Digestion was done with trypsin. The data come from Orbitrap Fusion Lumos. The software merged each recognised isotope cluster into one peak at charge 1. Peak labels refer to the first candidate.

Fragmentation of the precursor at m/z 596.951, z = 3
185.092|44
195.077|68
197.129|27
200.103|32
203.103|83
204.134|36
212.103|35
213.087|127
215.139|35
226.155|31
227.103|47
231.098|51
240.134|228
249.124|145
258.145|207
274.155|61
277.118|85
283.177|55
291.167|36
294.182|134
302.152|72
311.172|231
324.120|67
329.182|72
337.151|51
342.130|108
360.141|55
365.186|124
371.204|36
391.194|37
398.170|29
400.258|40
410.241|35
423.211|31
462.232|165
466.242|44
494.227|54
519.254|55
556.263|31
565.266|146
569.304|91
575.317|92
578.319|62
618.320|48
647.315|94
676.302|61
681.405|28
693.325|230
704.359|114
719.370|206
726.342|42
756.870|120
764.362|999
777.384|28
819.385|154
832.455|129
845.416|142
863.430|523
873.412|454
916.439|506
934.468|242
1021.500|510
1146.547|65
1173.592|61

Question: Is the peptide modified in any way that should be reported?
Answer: Modifications to report: none.

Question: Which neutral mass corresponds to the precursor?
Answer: It comes to 1787.831 Da, via (m/z − 1.00728) × 3.

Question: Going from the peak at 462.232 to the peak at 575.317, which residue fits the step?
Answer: The gap comes to 113.085. The residue that fits is leucine or isoleucine (L/I), residue mass 113.084.

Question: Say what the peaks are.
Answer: 204.13 y2 +GK, 291.17 y3 +S, 462.23 y5 +GN, 575.32 y6 +L, 704.36 y7 +E, 819.39 y8 +D, 916.44 y9 +P, 756.87 y14²⁺, 277.12 b2 +FE, 647.32 b5 +VRD, 873.41 b7 +PE, 249.12 a2, 845.42 a7, 324.12 internal-DPE-H2O, 342.13 internal-DPE, 371.20 internal-VRD

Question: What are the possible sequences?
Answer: {"FEVRDPEPDELGNSGK": "99%"}

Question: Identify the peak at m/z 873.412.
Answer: Assignment for m/z 873.412: b7, i.e. the first 7 residues (FEVRDPE), charge 1+.